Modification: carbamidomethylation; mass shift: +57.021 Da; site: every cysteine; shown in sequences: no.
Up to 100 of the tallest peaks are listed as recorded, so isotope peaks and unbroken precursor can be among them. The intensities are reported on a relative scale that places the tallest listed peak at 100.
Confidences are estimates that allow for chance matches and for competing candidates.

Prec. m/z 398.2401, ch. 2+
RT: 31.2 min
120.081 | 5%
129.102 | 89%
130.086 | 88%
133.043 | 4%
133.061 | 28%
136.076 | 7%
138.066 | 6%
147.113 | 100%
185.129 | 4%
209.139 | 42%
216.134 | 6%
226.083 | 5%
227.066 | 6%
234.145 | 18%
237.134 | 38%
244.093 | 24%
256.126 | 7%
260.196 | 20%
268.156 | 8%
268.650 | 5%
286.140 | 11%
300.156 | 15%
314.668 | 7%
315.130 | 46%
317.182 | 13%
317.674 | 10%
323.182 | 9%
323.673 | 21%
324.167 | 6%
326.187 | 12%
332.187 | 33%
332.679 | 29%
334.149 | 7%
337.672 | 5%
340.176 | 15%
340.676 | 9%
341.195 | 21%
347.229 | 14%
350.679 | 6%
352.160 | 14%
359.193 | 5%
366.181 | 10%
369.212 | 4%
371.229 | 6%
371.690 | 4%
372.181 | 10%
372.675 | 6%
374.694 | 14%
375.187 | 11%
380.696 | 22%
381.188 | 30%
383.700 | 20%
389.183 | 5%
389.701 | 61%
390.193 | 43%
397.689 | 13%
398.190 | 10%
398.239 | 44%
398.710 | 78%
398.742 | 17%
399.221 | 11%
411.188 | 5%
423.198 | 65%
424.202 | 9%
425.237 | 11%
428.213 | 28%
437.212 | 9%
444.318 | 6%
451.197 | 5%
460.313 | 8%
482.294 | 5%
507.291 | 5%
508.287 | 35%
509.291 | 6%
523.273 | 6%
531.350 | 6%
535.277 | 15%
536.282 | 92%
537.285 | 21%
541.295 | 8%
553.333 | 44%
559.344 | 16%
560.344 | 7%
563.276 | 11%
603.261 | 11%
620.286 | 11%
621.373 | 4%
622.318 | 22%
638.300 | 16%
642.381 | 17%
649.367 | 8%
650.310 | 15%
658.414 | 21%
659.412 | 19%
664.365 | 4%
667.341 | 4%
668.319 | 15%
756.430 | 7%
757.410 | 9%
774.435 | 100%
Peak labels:
y1-H2O+ 129.10
y1-NH3+ 130.09
y1+ 147.11
a2+ 209.14
b2+ 237.13
y2+ 260.20
internal VDA 286.14
internal DAL 300.16
a3+ 324.17
b3-H2O+ 334.15
b3+ 352.16
prec++ 398.24
prec++ isotope 398.74
internal VDAL 399.22
b4+ 423.20
b4+ isotope 424.20
y4+ 444.32
a5+ 508.29
a5+ isotope 509.29
b5+ 536.28
b5+ isotope 537.29
y5+ 559.34
y5+ isotope 560.34
a6+ 621.37
b6+ 649.37
y6+ 658.41
Assignment: HVDALIK
Reliability: 0.99
Other possibilities: -
Chemical formula: C36H62N10O10
Intensity explained: 41%
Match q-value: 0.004
Measured neutral mass: 794.466 Da
Order taken from the database: none

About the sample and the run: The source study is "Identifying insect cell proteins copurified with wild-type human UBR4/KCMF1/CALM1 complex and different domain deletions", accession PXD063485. Species sampled: Trichoplusia ni. Conditions of this sample: strain: High Five cells; material: purified recombinant human UBR4/KCMF1/CALM1 complex with copurified insect proteins; extract: HisTrap affinity and size-exclusion purification. Cleavage enzyme: trypsin. Spectra were recorded on Orbitrap Exploris 480 using HCD fragmentation.